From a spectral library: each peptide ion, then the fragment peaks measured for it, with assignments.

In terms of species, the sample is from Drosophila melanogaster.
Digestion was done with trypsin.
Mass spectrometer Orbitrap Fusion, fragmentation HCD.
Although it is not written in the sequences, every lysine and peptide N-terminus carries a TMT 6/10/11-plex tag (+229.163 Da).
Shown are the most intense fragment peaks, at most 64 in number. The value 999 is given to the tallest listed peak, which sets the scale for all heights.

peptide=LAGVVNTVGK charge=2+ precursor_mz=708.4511
169.097 (34)
173.150 (32)
175.156 (21)
176.160 (49)
186.153 (32)
188.160 (51)
228.134 (24) <int(AGV)>
229.167 (29)
230.170 (999) <tag ion>
240.134 (34)
262.163 (29)
297.156 (22) <int(VNT-H2O)>
315.167 (21) <int(VNT)>
315.259 (309) <a1>
343.254 (501) <b1>
376.219 (47)
376.276 (207) <y1>
376.720 (70)
386.260 (29)
386.297 (76) <a2>
414.292 (320) <b2>
433.263 (22)
433.297 (536) <y2>
471.313 (451) <b3>
490.319 (33)
523.320 (57)
532.366 (222) <y3>
542.387 (263) <a4>
570.382 (519) <b4>
603.404 (22)
633.414 (195) <y4>
641.456 (45) <a5>
669.451 (289) <b5>
686.441 (47)
699.449 (48) <precursor-H2O 2+>
699.942 (108) <precursor-NH3 2+>
730.431 (49) <y5-NH3>
732.446 (23)
747.458 (367) <y5>
751.431 (50)
752.434 (72)
755.499 (23) <a6>
783.494 (218) <b6>
786.421 (29)
840.515 (34)
846.526 (320) <y6>
856.548 (45) <a7>
866.530 (54) <b7-H2O>
884.542 (188) <b7>
945.595 (57) <y7>
955.616 (27) <a8>
965.600 (47) <b8-H2O>
983.611 (101) <b8>
1002.616 (200) <y8>
1040.632 (45) <b9>
1058.643 (37)
1073.653 (272) <y9>
1186.738 (76)
1240.755 (29)
1241.752 (37)
1243.761 (30)
1257.775 (132)
1258.775 (269)
1260.782 (227)
Confidence in the match: 99%

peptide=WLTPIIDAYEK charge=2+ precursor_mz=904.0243
120.081 (62)
136.076 (41) <Imm-Y>
159.091 (47) <Imm-W>
173.150 (25)
175.118 (17)
175.156 (15)
176.160 (87)
183.149 (28) <int(PI-CO)>
186.153 (49)
188.159 (49)
199.107 (17) <int(TP)>
211.144 (20) <int(PI)>
229.167 (17)
230.170 (999) <tag ion>
268.165 (16)
315.258 (126)
343.254 (198)
376.275 (300) <y1>
388.254 (96) <a1>
416.249 (296) <b1>
430.285 (19)
439.255 (20) <int(PIID)>
447.312 (19)
459.310 (16)
490.318 (56)
501.339 (55) <a2>
505.317 (77) <y2>
529.333 (300) <b2>
529.353 (37)
534.344 (21)
586.355 (50)
592.350 (79)
602.386 (24) <a3>
612.371 (20) <b3-H2O>
630.380 (248) <b3>
668.381 (81) <y3>
687.402 (26) <y10-H2O 2+>
711.397 (22)
739.418 (209) <y4>
743.451 (19)
775.396 (24)
778.430 (68)
786.471 (57)
797.483 (17)
812.526 (23) <a5>
840.518 (20) <b5>
854.443 (120) <y5>
857.492 (26)
899.554 (20)
907.472 (47)
931.566 (18)
967.528 (70) <y6>
1020.558 (53)
1028.595 (21)
1068.628 (46) <b7>
1139.663 (24) <b8>
1176.644 (18)
1177.663 (199) <y8>
1278.707 (61) <y9>
1431.762 (19) <b10>
1546.094 (16)
1607.645 (16)
1649.910 (59)
1777.160 (19)
Confidence in the match: 99%

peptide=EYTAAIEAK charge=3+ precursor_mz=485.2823
120.081 (42)
136.076 (14) <Imm-Y>
155.082 (78) <int(TA-H2O)>
157.134 (59) <int(AI-CO)>
166.086 (30)
173.092 (11) <int(TA)>
173.150 (10)
176.160 (10)
183.077 (31)
185.129 (18) <int(AI)>
215.139 (53) <int(IE-CO)>
224.160 (26) <y2 2+>
230.170 (218) <tag ion>
243.134 (39) <int(IE)>
248.181 (13)
303.160 (62)
315.259 (17)
331.218 (40) <a1>
331.254 (12)
338.679 (41)
343.254 (39)
359.213 (171) <b1>
359.248 (11) <y1-NH3>
372.245 (15)
375.272 (10)
376.276 (566) <y1>
412.276 (11)
430.286 (20) <y2-NH3>
431.290 (24)
446.310 (15)
447.313 (780) <y2>
494.281 (40) <a2>
499.272 (16)
522.276 (177) <b2>
544.330 (18)
545.333 (31)
558.345 (167) <y3-H2O>
561.356 (12)
562.360 (20)
575.353 (15)
576.356 (725) <y3>
579.298 (66)
579.334 (11)
595.329 (64) <a3>
605.314 (225) <b3-H2O>
622.343 (24)
623.324 (474) <b3>
645.397 (13)
646.399 (16)
650.335 (65)
666.367 (144) <a4>
673.391 (19)
674.394 (28)
676.351 (111) <b4-H2O>
689.440 (97) <y4>
693.359 (14)
694.361 (999) <b4>
737.404 (133) <a5>
747.389 (12) <b5-H2O>
760.478 (22) <y5>
764.396 (15)
765.399 (845) <b5>
850.489 (13) <a6>
878.483 (53) <b6>
Confidence in the match: 99%

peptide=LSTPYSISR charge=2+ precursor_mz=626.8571
158.092 (137) <y1-NH3>
173.128 (48) <int(SI-CO)>
175.119 (535) <y1>
176.159 (47)
186.153 (54)
188.159 (70)
201.123 (50) <int(SI)>
230.170 (999) <tag ion>
233.128 (72) <int(PY-CO)>
245.124 (269) <y2-NH3>
261.123 (68) <int(PY)>
262.151 (101) <y2>
300.699 (44)
305.691 (53)
314.697 (85)
315.259 (316) <a1>
330.144 (134) <int(PYS-H2O)>
343.254 (365) <b1>
348.155 (146) <int(PYS)>
358.208 (52) <y3-NH3>
367.228 (109)
375.234 (47) <y3>
402.291 (50) <a2>
430.286 (275) <b2>
430.739 (40)
439.744 (56)
443.228 (58)
445.240 (43) <y4-NH3>
462.266 (65) <y4>
480.313 (89)
487.307 (86)
503.339 (133) <a3>
513.323 (145) <b3-H2O>
531.333 (670) <b3>
604.845 (243)
611.853 (72)
617.853 (294) <precursor-H2O 2+>
705.355 (128) <y6-NH3>
722.383 (384) <y6>
763.454 (119) <a5>
773.394 (119)
779.404 (53)
791.450 (301) <b5>
823.431 (127) <y7>
850.487 (119) <a6>
860.471 (243) <b6-H2O>
866.436 (62)
878.482 (516) <b6>
886.478 (51)
892.452 (59) <y8-H2O>
910.462 (590) <y8>
963.571 (41) <a7>
973.555 (46) <b7-H2O>
991.566 (89) <b7>
1023.545 (253)
1050.553 (46)
1051.555 (70)
1053.564 (80)
1077.565 (99)
1079.580 (78)
1080.570 (82)
1094.583 (460)
1095.582 (794)
1097.590 (833)
Confidence in the match: 99%

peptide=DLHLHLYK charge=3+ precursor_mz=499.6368
138.066 (10)
166.061 (29)
176.160 (10)
178.134 (25)
190.134 (11)
207.160 (17)
223.155 (239) <int(LH-CO)>
230.170 (177) <tag ion>
234.124 (38)
247.197 (12)
248.181 (11)
251.150 (231) <int(LH)>
273.212 (28)
279.145 (23)
284.176 (141)
298.173 (193) <b3 2+>
340.718 (15)
345.197 (270) <b1>
354.715 (30) <b4 2+>
362.223 (15)
364.234 (37) <int(LHL)>
376.275 (331) <y1>
381.213 (17)
386.239 (15)
392.245 (26)
395.244 (147) <y4 2+>
396.203 (25)
400.243 (18)
409.247 (279)
414.213 (11) <int(HLY)>
414.239 (13) <b5-H2O 2+>
423.245 (153) <b5 2+>
430.286 (125) <a2>
451.786 (11) <y5 2+>
457.279 (10)
458.281 (502) <b2>
465.789 (23)
475.308 (15)
479.787 (29) <b6 2+>
538.336 (20)
539.339 (999) <y2>
551.350 (25)
567.345 (286) <a3>
576.858 (13) <y7 2+>
577.330 (11) <b3-H2O>
594.334 (18)
595.340 (952) <b3>
612.366 (14)
634.367 (11)
634.413 (10) <y3-H2O>
651.421 (15)
652.423 (726) <y3>
662.409 (13)
664.435 (14)
669.891 (12)
670.391 (23)
680.429 (127) <a4>
707.422 (12)
708.424 (542) <b4>
789.482 (152) <y4>
817.488 (14) <a5>
845.484 (26) <b5>
902.567 (27) <y5>
Confidence in the match: 99%